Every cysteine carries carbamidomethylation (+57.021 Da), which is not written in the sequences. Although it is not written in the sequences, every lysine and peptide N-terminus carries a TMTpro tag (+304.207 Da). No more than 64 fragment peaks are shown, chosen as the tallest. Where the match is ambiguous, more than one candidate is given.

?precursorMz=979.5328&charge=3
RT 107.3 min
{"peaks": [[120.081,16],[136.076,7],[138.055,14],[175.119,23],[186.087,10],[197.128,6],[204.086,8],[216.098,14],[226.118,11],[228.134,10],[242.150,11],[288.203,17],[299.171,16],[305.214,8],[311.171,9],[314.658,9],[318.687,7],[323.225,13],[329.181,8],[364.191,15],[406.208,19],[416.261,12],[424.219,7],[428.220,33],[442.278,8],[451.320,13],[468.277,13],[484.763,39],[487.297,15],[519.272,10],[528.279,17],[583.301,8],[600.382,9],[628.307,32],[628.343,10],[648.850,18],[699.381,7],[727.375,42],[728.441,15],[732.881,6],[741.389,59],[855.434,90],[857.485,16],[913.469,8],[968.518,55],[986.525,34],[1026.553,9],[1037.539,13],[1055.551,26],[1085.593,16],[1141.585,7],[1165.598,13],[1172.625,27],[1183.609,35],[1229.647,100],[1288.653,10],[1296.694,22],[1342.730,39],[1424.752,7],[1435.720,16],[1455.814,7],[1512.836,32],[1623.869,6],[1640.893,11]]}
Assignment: YCVQLSQIQGLIGSVEEQLAQLR
Match probability: 0.99
Other candidates: none found
PTMs: only the fixed ones
Elemental formula: C122[13C]7H215N33[15N]2O40S
Calculated monoisotopic mass: 2935.5762 Da
Share of listed intensity explained: 71%
Backbone bonds with an ion: 22 of 22
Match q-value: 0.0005
Protein's organism: Homo sapiens
Precursor neutral mass: 2935.577 Da
Stretches of unproven order: none
Fragment assignments:
175.12  y1
288.20  y2
416.26  y3
487.30  y4
600.38  y5
728.44  y6
857.49  y7
986.53  y8
1085.59  y9
1172.63  y10
1229.65  y11
1342.73  y12
1455.81  y13
1512.84  y14
1640.89  y15
468.28  b1
628.31  b2
727.38  b3
855.43  b4
968.52  b5
1055.55  b6
1183.61  b7
1296.69  b8
1424.75  b9
484.76  y8-H2O++
1623.87  y15-NH3
1037.54  b6-H2O
1165.60  b7-H2O
699.38  a3
186.09  int(QG)
216.10  int(SQ)
228.13  int(VQ)
242.15  int(QL)
299.17  int(IQG)
311.17  int(QLS-H2O)
329.18  int(QLS)
136.08  Y immonium
305.21  whole tag

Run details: The sample under study is from Homo sapiens. Enzymatic digestion was performed using trypsin. MS instrument: Orbitrap Exploris 480 | fragmentation: HCD.